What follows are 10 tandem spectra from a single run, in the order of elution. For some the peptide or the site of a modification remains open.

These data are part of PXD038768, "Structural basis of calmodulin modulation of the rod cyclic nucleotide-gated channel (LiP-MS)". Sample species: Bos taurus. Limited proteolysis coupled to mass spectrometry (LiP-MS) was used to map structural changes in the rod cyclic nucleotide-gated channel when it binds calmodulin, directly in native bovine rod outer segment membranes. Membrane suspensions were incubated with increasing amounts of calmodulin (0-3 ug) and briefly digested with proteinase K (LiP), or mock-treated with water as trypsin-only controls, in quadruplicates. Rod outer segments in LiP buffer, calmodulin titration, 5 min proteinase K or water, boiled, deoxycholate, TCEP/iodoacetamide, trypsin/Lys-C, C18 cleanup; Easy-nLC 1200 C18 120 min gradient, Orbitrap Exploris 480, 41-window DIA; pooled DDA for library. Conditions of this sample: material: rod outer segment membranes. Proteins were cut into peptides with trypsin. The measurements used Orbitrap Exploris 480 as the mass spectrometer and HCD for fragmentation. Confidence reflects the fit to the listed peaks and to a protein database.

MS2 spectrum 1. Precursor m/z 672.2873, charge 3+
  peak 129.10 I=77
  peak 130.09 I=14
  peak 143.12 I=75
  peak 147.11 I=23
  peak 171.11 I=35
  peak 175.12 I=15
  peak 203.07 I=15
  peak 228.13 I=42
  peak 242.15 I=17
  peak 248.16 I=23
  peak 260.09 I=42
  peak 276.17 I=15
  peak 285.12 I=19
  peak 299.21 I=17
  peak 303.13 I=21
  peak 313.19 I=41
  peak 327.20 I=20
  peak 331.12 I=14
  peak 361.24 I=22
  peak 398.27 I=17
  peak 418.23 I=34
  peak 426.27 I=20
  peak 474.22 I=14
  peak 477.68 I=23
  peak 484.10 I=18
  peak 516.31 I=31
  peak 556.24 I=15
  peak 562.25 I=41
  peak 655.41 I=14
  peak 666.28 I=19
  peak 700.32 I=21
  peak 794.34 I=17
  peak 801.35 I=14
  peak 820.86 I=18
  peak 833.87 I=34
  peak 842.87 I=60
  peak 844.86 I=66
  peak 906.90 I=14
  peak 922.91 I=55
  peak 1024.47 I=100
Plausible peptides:
- SDGAPASDSKPSSTEAAPSSK with a calcium ion in place of two protons (+37.947 Da) (unlocalised)	weak, 40%
- other	weak, 60%
Fragment assignments:
- 129.10: y1-H2O
- 130.09: y1-NH3
- 147.11: y1
- 203.07: b2
- 260.09: b3
- 303.13: a4
- 313.19: int SKP
- 331.12: b4
- 418.23: y4
- 474.22: y10-NH3^2
- 477.68: b10^2
- 666.28: prec-H2O^3
- 794.34: y16^2
- 833.87: y17-H2O^2
- 842.87: y17^2
- 906.90: y19^2

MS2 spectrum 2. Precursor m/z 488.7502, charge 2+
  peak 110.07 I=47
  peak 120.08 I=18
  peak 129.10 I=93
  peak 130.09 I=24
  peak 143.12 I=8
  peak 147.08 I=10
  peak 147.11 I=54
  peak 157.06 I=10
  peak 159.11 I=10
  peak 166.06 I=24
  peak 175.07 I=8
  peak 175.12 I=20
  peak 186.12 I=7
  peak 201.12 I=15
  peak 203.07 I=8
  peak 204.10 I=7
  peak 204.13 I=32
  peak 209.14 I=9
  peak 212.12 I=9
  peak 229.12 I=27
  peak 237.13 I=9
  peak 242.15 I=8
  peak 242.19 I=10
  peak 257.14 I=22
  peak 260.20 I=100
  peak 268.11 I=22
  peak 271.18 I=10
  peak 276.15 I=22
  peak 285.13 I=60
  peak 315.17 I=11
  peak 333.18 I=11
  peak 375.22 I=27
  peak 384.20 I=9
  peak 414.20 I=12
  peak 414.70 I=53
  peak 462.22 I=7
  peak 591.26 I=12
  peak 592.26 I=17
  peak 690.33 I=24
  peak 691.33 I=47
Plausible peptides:
- SDQTVAVKE	very weak, 35%
- GKEEKEEK	very weak, 10%
- other	weak, 55%
Fragment assignments (top candidate):
- 175.07: a2
- 203.07: b2
- 276.15: y2
- 375.22: y3

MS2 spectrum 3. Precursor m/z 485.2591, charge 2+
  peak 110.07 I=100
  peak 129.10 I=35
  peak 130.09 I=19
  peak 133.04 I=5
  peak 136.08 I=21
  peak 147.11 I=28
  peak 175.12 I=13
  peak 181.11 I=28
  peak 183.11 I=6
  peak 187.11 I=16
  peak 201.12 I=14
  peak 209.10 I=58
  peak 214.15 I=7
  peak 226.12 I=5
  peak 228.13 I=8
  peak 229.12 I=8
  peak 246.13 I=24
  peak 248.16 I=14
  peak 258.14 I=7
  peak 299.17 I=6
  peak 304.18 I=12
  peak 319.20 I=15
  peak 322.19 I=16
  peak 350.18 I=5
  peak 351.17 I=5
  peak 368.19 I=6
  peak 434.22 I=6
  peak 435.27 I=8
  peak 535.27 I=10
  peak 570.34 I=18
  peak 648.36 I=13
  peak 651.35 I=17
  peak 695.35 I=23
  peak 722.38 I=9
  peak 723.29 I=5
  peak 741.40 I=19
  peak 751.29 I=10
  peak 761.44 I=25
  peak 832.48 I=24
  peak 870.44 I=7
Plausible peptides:
- VEGNPALNR	moderate, 80%
- other	very weak, 20%
Fragment assignments:
- 175.12: y1
- 201.12: a2
- 229.12: b2
- 258.14: a3
- 570.34: y5
- 741.40: y7
- 870.44: y8

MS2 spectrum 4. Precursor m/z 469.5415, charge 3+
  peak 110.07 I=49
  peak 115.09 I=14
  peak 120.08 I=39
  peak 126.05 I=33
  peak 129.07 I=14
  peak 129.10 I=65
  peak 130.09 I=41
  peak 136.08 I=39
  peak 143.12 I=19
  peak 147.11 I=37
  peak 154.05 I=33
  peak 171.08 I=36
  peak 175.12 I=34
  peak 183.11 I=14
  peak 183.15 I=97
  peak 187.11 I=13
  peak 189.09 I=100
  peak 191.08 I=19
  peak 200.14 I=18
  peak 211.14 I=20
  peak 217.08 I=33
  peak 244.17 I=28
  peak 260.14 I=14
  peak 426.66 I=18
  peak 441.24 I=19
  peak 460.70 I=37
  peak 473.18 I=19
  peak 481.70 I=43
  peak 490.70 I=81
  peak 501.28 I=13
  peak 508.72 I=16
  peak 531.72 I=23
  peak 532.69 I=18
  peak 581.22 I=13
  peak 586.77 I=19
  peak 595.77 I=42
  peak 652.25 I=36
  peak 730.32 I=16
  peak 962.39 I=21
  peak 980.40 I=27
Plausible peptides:
- SEPIPESNDGPVK plus a calcium ion in place of two protons (+37.947 Da), site not determined	weak, 40%
- other	weak, 60%
Fragment assignments:
- 129.10: y1-H2O
- 130.09: y1-NH3
- 147.11: y1
- 189.09: a2
- 217.08: b2
- 481.70: y9-H2O^2
- 490.70: y9^2
- 586.77: y11-H2O^2
- 595.77: y11^2
- 962.39: y9-H2O
- 980.40: y9

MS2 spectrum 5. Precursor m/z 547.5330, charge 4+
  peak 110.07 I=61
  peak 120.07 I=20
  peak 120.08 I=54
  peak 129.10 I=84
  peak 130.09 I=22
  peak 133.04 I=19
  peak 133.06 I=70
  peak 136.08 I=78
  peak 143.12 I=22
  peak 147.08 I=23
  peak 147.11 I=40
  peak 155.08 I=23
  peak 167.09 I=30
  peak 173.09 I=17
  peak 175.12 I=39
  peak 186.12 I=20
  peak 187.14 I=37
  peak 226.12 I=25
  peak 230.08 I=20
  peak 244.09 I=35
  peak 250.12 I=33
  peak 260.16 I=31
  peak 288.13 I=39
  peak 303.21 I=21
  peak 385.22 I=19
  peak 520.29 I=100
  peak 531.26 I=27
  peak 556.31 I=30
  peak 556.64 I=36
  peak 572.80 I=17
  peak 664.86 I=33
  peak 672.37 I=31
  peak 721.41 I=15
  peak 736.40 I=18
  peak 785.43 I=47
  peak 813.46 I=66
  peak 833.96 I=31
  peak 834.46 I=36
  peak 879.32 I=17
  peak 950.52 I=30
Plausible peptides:
- DQNYPGAIAIH(+57.02)HPNVAEKR	moderate, 65%
- DQNYPGAIAIHH(+57.02)PNVAEKR	very weak, 5%
- other	very weak, 30%
Fragment assignments (top candidate):
- 110.07: imm H
- 136.08: imm Y
- 175.12: y1
- 226.12: int PGA
- 244.09: b2
- 303.21: y2
- 556.31: y15^3
- 556.64: y15^3 M+1
- 572.80: y9^2
- 664.86: y11^2
- 721.41: y12^2
- 785.43: y14^2
- 813.46: y7
- 833.96: y15^2
- 834.46: y15^2 M+1
- 950.52: y8

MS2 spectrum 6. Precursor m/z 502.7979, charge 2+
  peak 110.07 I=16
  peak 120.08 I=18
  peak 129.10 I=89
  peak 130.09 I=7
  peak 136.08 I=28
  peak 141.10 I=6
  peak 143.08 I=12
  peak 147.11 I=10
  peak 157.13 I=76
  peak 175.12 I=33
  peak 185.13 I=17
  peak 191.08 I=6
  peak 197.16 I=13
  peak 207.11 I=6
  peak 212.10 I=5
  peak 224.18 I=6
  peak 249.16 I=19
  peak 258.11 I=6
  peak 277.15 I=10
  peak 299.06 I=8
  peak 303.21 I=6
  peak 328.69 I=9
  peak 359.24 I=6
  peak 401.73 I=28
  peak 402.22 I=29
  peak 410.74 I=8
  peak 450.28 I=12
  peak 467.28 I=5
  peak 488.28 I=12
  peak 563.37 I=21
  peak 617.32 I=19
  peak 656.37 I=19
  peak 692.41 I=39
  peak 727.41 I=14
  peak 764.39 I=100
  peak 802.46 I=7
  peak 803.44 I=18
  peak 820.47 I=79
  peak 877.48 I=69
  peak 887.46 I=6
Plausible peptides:
- AIQELFKR	very strong, 99%
Calculated monoisotopic mass: 1003.5815 Da; Matched intensity: 45%; Peptide ends: one end was not made by the enzyme
Fragment assignments:
- 120.08: imm F
- 157.13: a2
- 175.12: y1
- 185.13: b2
- 258.11: int QE
- 303.21: y2
- 401.73: y6-H2O^2
- 402.22: y6-NH3^2
- 410.74: y6^2
- 450.28: y3
- 467.28: y7^2
- 563.37: y4
- 692.41: y5
- 802.46: y6-H2O
- 803.44: y6-NH3
- 820.47: y6

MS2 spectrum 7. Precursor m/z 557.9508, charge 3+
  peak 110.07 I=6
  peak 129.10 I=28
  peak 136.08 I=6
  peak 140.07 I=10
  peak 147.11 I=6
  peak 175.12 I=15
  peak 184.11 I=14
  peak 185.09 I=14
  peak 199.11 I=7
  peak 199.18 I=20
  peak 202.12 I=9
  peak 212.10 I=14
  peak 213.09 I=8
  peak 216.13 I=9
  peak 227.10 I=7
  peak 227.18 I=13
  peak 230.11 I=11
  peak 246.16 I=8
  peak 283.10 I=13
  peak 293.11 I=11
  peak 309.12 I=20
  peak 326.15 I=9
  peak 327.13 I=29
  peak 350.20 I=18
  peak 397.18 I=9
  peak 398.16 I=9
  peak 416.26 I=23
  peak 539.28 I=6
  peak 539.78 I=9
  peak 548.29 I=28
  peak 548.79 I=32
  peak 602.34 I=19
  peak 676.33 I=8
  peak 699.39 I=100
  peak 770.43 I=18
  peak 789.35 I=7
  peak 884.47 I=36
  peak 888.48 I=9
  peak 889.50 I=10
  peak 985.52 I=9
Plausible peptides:
- SKTPELNLDQFHDK	weak, 60%
- other	weak, 40%
Fragment assignments:
- 110.07: imm H
- 129.10: y1-H2O
- 147.11: y1
- 199.11: b2-NH3
- 216.13: b2
- 789.35: y6

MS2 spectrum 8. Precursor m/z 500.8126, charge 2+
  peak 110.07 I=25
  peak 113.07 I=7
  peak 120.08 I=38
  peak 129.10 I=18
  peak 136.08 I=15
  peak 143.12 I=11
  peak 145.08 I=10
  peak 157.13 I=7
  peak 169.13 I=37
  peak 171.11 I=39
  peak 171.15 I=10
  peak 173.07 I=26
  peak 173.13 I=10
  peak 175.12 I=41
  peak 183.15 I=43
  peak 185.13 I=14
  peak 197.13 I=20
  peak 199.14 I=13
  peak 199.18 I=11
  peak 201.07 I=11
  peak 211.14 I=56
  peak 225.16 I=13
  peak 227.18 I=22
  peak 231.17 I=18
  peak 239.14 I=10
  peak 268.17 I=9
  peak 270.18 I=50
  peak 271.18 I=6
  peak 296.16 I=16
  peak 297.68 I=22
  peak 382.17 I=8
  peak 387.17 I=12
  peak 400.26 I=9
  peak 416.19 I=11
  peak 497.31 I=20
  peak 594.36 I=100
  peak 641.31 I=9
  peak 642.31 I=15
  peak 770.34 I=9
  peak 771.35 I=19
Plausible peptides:
- PLPVPPPVGK	moderate, 75%
- other	very weak, 25%
Fragment assignments:
- 129.10: y1-H2O
- 183.15: a2
- 211.14: b2
- 297.68: y6^2
- 400.26: y4
- 497.31: y5
- 594.36: y6

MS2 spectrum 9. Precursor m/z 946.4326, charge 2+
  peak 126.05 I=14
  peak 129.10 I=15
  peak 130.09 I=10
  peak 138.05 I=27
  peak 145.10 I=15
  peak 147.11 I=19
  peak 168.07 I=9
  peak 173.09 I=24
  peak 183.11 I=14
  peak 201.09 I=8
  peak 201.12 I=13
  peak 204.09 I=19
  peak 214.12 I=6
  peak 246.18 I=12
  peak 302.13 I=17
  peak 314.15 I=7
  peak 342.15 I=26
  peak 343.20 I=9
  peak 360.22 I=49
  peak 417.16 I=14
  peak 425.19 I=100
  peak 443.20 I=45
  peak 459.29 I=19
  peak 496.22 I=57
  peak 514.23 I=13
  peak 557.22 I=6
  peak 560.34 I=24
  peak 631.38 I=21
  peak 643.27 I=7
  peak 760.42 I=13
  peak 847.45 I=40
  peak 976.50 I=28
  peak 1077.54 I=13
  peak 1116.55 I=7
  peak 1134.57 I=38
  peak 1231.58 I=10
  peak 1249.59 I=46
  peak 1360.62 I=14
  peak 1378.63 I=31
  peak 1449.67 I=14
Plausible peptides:
- C(+39.99)VVTAEDGTESEATVNVK	moderate, 70%
- other	very weak, 30%
Fragment assignments:
- 129.10: y1-H2O
- 130.09: y1-NH3
- 145.10: int TA-CO
- 147.11: y1
- 173.09: int TA
- 183.11: int VT-H2O
- 201.09: int AE
- 201.12: int VT
- 214.12: int VN
- 246.18: y2
- 302.13: int TAE
- 314.15: a3
- 342.15: b3
- 343.20: y3-NH3
- 360.22: y3
- 417.16: int TAED
- 425.19: b4-H2O
- 443.20: b4
- 459.29: y4
- 496.22: b5-H2O
- 514.23: b5
- 560.34: y5
- 631.38: y6
- 643.27: b6
- 760.42: y7
- 847.45: y8
- 976.50: y9
- 1077.54: y10
- 1116.55: y11-H2O
- 1134.57: y11
- 1231.58: y12-H2O
- 1249.59: y12
- 1360.62: y13-H2O
- 1378.63: y13
- 1449.67: y14

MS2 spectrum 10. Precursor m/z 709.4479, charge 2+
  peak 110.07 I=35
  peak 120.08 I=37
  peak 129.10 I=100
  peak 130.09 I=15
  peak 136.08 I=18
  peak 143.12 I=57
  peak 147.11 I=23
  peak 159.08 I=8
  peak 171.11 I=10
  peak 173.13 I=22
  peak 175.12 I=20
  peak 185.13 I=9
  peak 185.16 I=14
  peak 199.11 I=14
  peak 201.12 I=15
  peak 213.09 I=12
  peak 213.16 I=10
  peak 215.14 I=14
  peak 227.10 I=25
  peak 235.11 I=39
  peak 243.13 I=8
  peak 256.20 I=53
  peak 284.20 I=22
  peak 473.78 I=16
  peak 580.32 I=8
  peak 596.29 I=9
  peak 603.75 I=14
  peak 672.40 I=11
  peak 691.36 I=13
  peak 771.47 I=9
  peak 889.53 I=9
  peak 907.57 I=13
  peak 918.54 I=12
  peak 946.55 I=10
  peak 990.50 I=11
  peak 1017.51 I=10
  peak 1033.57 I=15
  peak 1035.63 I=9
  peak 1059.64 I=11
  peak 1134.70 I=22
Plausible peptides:
- (+57.02)-LIVQHVQALLVK	moderate, 80%
- other	very weak, 20%
Fragment assignments:
- 110.07: imm H
- 129.10: y1-H2O
- 130.09: y1-NH3
- 143.12: a1
- 147.11: y1
- 171.11: b1
- 256.20: a2
- 284.20: b2
- 473.78: b8^2
- 907.57: y8
- 946.55: b8
- 1035.63: y9
- 1134.70: y10